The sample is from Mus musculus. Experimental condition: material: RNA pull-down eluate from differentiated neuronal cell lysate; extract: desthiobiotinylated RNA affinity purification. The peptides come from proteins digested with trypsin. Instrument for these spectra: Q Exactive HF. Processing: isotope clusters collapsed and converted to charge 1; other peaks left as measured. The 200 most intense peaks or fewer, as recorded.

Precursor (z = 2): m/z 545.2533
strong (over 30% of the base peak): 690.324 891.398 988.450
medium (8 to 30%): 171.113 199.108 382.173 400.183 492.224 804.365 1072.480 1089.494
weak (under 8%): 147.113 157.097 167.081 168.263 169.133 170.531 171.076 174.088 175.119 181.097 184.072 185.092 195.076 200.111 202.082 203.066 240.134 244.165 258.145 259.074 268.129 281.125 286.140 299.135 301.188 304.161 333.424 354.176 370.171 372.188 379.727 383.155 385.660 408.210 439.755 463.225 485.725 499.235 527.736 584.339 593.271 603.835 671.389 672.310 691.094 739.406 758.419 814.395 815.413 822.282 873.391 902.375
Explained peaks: 175.12 [y1 +R], 304.16 [y2 +E], 492.22 [y4 +GM], 593.27 [y5 +T], 690.32 [y6 +P], 804.37 [y7 +N], 891.40 [y8 +S], 988.45 [y9 +P], 199.11 [b2 +TP], 286.14 [b3 +S], 400.18 [b4 +N], 672.31 [y6-H2O], 873.39 [y8-H2O], 485.73 [y9-H2O 2+], 181.10 [b2-H2O], 268.13 [b3-H2O], 382.17 [b4-H2O], 383.16 [b4-NH3], 171.11 [a2], 258.15 [a3], 372.19 [a4], 1089.49 [parent], 157.10 [int(PS-CO)], 167.08 [int(PS-H2O)], 174.09 [int(SN-CO)], 184.07 [int(SN-H2O)], 185.09 [int(PS)], 202.08 [int(SN)], 281.13 [int(PSN-H2O)], 299.14 [int(PSN)], 370.17 [int(NPTG)], 200.11 [b2 M+1]
Best match: TPSNPTGMER
Assignment confidence: very strong, 99%
Chemical formula: C43H72N14O17S
Explained intensity: 85%
Backbone bonds with an ion: 8 of 9
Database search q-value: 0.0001
Precursor neutral mass: 1088.492 Da